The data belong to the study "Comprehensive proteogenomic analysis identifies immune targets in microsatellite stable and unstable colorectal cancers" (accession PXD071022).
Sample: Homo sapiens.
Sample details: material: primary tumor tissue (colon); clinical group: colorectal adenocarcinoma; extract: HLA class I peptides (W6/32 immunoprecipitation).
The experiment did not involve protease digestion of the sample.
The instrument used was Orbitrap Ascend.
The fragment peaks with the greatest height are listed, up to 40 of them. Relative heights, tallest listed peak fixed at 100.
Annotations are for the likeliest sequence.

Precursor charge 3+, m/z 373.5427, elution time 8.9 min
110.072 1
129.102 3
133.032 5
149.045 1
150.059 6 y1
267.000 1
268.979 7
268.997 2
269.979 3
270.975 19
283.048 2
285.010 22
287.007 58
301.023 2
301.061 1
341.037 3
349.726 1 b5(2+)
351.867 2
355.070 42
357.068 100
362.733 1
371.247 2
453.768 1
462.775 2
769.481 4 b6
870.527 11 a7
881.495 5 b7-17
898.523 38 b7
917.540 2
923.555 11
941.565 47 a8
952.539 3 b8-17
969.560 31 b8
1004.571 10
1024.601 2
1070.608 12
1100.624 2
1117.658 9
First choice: RKKREAEAM (confidence 0.99)
Precursor error: +3.3 ppm; Species: Homo sapiens; Measured neutral mass: 1117.606 Da; Order taken from the database: R1-E5